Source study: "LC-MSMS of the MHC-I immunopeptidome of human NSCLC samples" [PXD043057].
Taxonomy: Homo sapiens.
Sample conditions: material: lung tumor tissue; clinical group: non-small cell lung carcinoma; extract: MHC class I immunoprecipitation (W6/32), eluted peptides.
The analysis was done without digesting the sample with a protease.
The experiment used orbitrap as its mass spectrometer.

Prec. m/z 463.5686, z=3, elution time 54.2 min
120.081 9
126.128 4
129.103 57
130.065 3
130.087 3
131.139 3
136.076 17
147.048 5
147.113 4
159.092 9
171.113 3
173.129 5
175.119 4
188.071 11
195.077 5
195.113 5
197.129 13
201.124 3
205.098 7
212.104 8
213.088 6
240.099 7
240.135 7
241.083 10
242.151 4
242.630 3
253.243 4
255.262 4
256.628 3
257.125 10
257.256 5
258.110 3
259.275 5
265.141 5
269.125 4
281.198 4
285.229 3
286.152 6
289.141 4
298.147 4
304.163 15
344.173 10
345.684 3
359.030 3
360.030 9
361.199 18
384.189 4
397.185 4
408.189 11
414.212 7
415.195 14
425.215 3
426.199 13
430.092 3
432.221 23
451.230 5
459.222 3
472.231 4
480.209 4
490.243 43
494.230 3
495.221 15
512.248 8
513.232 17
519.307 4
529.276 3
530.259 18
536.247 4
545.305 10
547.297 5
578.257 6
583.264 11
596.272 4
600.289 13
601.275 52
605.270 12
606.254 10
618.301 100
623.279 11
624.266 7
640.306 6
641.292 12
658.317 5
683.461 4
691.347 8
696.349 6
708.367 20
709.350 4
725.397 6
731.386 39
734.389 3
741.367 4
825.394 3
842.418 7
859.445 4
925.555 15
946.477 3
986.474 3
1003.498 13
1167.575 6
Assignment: QEKGSQLQERW
P(correct): 99%
Runners-up: none
Modified residues: none
Molecular formula: C59H93N19O20
Monoisotopic mass: 1387.6844 Da
Taxon: Homo sapiens
Residues the ladder does not order: Q1-E2
Assigned peaks: 618.301 = y4, 601.275 = y4-NH3, 490.243 = y3, 731.386 = y5, 361.199 = y2, 530.259 = b5, 513.232 = b5-NH3, 426.199 = b4-NH3, 1003.498 = y8, 600.289 = y4-H2O, 641.292 = b6-NH3, 344.173 = y2-NH3, 241.083 = b2-NH3, 159.092 = Imm-W, 512.248 = b5-H2O, 842.418 = y6-NH3, 414.212 = internal QER, 240.099 = b2-H2O, 205.098 = y1, 640.306 = b6-H2O, 286.152 = internal ER, 1167.575 = b10-NH3, 658.317 = b6, 472.231 = y3-H2O, 859.445 = y6, 242.151 = internal QL, 258.110 = b2, 256.628 = b5-H2O^2+, 946.477 = y7, 425.215 = b4-H2O, 986.474 = y8-NH3